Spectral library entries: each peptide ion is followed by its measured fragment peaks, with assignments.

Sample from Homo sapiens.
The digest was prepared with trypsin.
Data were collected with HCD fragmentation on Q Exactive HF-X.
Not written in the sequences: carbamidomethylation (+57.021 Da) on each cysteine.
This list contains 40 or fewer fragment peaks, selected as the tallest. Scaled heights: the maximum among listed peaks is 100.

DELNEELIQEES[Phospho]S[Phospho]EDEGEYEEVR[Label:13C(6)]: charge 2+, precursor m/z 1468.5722
    244.0932:34 [internal-NE]
    245.0772:36 [b2]
    280.2080:47 [y2]
    358.1613:30 [b3]
    373.1360:43 [internal-NEE]
    409.2507:48 [y3]
    469.1927:24
    486.2214:42 [internal-ELNE]
    538.2944:47 [y4]
    601.2472:45 [b5]
    701.3575:87 [y5]
    713.2640:32 [b6-NH3]
    730.2915:64 [b6]
    825.3665:29 [b7-H2O]
    826.3495:51 [b7-NH3]
    843.3749:79 [b7]
    887.4216:100 [y7]
    939.4364:22 [b8-NH3]
    956.4625:34 [b8]
    1016.4670:72 [y8]
    1131.4910:48 [y9]
    1398.5812:71
    1496.5403:21
    1509.6093:24 [b12]
    1527.6267:36
    1607.5924:43
    1638.6528:32
    1656.6620:41
    1736.6293:43
    1766.7471:25
    1767.7028:93
    1784.7357:32
    1834.6093:20 [y14-H2O]
    1864.7583:24
    1865.6808:85
    1866.6616:46
    1897.8136:47
    1963.6592:40 [y15-NH3]
    1995.7819:27 [y16-H3PO4]
    2010.9104:23
Certainty: 99%